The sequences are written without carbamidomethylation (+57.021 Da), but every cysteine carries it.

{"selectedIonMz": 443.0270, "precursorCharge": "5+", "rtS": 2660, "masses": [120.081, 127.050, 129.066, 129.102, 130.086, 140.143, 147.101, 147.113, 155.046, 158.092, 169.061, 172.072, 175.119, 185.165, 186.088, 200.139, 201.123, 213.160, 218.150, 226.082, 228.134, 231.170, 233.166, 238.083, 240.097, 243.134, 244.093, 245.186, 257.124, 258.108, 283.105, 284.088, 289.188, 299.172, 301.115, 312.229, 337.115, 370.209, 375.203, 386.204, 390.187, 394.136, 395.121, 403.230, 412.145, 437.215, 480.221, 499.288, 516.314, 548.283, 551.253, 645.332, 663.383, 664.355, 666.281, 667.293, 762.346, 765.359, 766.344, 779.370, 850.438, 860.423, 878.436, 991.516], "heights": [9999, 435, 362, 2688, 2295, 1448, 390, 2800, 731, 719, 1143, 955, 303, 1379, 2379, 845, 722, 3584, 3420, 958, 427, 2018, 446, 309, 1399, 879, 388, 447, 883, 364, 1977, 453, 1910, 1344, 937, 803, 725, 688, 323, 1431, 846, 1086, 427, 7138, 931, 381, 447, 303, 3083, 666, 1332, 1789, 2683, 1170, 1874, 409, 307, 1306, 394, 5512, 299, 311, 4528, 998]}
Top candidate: LGEHNIDVLEGNEQFINAAK
Estimated confidence: 99%
PTMs: none | Molecular formula: C96H151N27O33 | Explained intensity: 79% | Backbone bonds with an ion: 11 of 19
Peak assignments: 120.081 = imm(F), 129.102 = y1-H2O, 130.086 = y1-NH3, 147.113 = y1, 158.092 = int. NA-CO, 172.072 = int. GN, 185.165 = int. VL-CO, 186.088 = int. NA, 200.139 = y2-H2O, 201.123 = y2-NH3, 213.160 = int. VL, 218.150 = y2, 226.082 = int. NE-H2O, 228.134 = int. NI, 240.097 = int. EQ-H2O, 243.134 = int. LE, 244.093 = int. NE, 257.124 = int. NAA, 258.108 = int. EQ, 283.105 = int. EGN-H2O, 289.188 = y3, 299.172 = int. INA, 301.115 = int. EGN, 370.209 = int. INAA, 375.203 = int. FIN, 386.204 = y4-NH3, 390.187 = b7 2+, 403.230 = y4, 437.215 = b4, 480.221 = int. HNID, 499.288 = y5-NH3, 516.314 = y5, 551.253 = b5, 663.383 = y6, 762.346 = b7-NH3, 779.370 = b7, 850.438 = a8, 860.423 = b8-H2O, 878.436 = b8, 991.516 = b9

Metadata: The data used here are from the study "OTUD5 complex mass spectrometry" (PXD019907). The specimen is from Homo sapiens. Recorded for this sample: strain: Hep3B; material: nuclear extract; genotype: stable Flag-OTUD5 overexpression; treatment: bait: Flag-OTUD5; medium: DMEM with 10% FBS; extract: anti-Flag M2 immunoprecipitation. Digestion was done with trypsin. MS instrument: Q Exactive HF | fragmentation: HCD.